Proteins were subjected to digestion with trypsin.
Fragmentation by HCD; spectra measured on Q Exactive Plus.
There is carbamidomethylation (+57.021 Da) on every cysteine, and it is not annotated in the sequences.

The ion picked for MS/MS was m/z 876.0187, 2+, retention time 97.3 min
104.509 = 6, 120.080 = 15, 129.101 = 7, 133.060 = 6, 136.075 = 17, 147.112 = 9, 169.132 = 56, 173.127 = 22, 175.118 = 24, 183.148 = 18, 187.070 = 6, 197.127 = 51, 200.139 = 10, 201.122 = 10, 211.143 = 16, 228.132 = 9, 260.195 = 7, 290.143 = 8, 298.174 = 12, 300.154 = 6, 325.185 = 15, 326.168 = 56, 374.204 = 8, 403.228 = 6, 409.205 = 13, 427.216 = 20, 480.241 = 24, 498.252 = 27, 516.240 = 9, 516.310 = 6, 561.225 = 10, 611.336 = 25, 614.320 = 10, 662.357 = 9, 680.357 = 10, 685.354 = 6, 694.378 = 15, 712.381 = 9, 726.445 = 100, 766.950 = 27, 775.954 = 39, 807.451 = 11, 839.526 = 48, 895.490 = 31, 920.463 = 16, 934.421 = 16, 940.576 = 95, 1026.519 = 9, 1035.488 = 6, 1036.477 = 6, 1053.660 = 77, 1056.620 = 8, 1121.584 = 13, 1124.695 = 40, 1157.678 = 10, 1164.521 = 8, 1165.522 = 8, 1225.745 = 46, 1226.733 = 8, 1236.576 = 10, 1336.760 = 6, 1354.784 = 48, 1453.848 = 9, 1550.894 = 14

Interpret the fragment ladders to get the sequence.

The precursor at m/z 876.0187 with charge 2+ has a neutral mass of 1750.023 Da.

y series, C-terminal end first, starting from the mass of water plus a proton (19.018):
y1 175.118: +156.100 = R
y2 290.143: +115.025 = D
y3 403.228: +113.085 = L/I
y4 516.310: +113.082 = L/I
y6 726.445: +210.135 = a gap that could be L/I + P
y7 839.526: +113.081 = L/I
y8 940.576: +101.050 = T
y9 1053.660: +113.084 = L/I
y10 1124.695: +71.035 = A
y11 1225.745: +101.050 = T
y12 1354.784: +129.039 = E
y13 1453.848: +99.064 = V
y14 1550.894: +97.046 = P
Subtracting the last y ion from MH+: 200.14 = a stretch that the mass alone does not identify

The b series goes from the N-terminus, and its starting value is a proton (1.007):
b2 201.122: +200.115 = a gap that could be L/I + S, or T + V
b3 298.174: +97.052 = P

The steps fix {200.115}PVETALTL{210.135}LLDR, where a mass stands for residues that they leave open. Leu and Ile weigh the same, so both are written L.

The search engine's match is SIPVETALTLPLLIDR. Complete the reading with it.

200.115 Da is SI, whose residues add up to 200.116.
210.135 Da is PL, whose residues add up to 210.137.
The peptide's calculated mass is 1750.024 Da.

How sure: very high, 99%
Interpreted peaks:
- 726.445: y6
- 940.576: y8
- 1053.660: y9
- 169.132: int. PV-CO
- 326.168: int. PVE
- 197.127: int. PV
- 1354.784: y12
- 839.526: y7
- 1225.745: y11
- 1124.695: y10
- 775.954: y14^2+
- 766.950: y14-H2O^2+
- 498.252: int. PVETA
- 611.336: int. PVETAL
- 175.118: y1
- 173.127: a2
- 427.216: int. PVET
- 183.148: int. IP-CO
- 211.143: int. IP
- 1550.894: y14
- 298.174: b3
- 201.122: b2
- 680.357: b7-H2O
- 1453.848: y13
- 290.143: y2
- 403.228: y3
- 1336.760: y12-H2O
- 516.310: y4